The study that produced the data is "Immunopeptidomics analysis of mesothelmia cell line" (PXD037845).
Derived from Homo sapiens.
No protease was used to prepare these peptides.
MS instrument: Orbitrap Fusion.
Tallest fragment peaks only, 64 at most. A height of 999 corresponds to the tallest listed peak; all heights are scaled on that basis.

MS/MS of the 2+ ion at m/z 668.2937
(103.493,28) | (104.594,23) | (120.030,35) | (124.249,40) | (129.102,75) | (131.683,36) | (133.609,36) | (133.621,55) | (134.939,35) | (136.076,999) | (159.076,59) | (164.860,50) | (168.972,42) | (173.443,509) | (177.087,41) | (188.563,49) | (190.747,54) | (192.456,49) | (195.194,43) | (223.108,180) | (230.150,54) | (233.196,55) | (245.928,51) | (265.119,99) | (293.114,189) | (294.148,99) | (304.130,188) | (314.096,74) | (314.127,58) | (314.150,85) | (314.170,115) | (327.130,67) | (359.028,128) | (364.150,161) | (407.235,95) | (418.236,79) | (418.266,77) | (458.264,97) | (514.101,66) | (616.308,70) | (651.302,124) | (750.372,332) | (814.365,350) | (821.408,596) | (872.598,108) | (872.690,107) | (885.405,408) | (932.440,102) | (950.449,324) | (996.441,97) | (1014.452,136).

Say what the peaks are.
294.148 y2 | 407.235 y3 | 651.302 y5 | 814.365 y6 | 885.405 y7 | 1014.452 y8 | 159.076 b2 | 129.102 y1-18 | 230.150 y2-64 | 458.264 y4-64 | 750.372 y6-64 | 821.408 y7-64 | 950.449 y8-64 | 996.441 y8-18 | 304.130 b3-18 | 364.150 internal YEA | 136.076 Y immonium

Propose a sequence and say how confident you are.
{"ASYEAYEDLM[+15.9949]K": "almost certain, 99%"}

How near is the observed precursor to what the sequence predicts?
The calculated m/z is 668.2923, so the error is +2.1 ppm.

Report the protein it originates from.
Tyrosine-protein phosphatase non-receptor type 23 (PTPN23, Q9H3S7), residues 660 to 670.